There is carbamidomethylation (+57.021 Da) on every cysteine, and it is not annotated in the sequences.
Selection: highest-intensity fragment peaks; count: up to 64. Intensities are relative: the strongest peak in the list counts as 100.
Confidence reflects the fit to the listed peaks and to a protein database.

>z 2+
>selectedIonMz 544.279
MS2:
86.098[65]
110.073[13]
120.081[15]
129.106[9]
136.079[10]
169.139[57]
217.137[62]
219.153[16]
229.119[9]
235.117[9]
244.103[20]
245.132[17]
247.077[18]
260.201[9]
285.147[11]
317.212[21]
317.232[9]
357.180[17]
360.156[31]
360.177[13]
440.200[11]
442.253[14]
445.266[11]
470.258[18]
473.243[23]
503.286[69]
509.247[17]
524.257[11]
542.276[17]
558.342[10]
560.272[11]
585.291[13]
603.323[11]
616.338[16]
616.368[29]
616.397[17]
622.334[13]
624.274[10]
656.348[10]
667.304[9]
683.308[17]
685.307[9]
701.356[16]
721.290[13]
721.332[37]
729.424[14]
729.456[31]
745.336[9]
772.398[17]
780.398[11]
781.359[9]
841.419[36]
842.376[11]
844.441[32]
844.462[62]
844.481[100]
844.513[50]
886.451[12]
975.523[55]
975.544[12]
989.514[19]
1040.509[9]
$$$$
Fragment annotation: 260.201 = y_2; 503.286 = y_4; 616.368 = y_5; 729.456 = y_6; 844.481 = y_7; 585.291 = b_5; 357.180 = int(LNE); 86.098 = imm(L/I)
Candidate sequences:
- NEDLLNEIK (90%)
Modified residues: none; Chemical formula: C46H78N12O18; Intensity explained: 25%; Protein's organism: Homo sapiens; Neutral mass: 1086.543 Da; Order not fixed by the main ion series: N1-E2, N6-E7, I8-K9

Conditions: Taxon: Homo sapiens. Experimental condition: material: induced pluripotent stem cells; strain: 32R1-P32. The enzyme used for digestion was trypsin. Instrument for these spectra: TripleTOF 5600.